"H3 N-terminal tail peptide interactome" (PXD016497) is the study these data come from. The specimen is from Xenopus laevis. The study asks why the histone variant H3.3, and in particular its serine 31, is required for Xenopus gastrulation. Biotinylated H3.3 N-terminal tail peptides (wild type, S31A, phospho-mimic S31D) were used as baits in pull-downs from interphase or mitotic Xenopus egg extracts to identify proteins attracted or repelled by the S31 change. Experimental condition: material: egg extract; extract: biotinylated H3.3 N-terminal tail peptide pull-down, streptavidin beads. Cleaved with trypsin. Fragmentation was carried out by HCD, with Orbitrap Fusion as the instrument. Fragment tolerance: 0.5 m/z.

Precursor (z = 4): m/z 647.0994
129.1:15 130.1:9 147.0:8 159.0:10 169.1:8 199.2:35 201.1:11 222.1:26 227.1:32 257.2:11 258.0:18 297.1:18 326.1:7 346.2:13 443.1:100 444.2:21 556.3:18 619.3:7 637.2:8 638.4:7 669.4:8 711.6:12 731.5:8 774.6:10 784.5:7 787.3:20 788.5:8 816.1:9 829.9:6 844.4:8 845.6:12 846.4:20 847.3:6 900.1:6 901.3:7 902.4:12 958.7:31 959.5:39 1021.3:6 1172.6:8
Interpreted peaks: y1-H2O 129.1 | y1 147.0 | a2 199.2 | y4++ 222.1 | b2 227.1 | y2-H2O 257.2 | y2-NH3 258.0 | b3 326.1 | y3 346.2 | y4 443.1 | y4 13C 444.2 | y5 556.3 | y6 669.4 | y7 784.5 | b14++ or y21+++ 787.3 | b15++ 844.4 | b16++ 901.3 | a8 902.4 | b17++ 959.5 | b10 1172.6
Putative peptide: LLVEMEKSLEKGESIDDLIPAQK, probability 99%
Calculated monoisotopic mass: 2584.3670 Da; Error: +0.6 ppm; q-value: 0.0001; Order not shown by the fragments: E4-E10, K11-I15, A21-Q22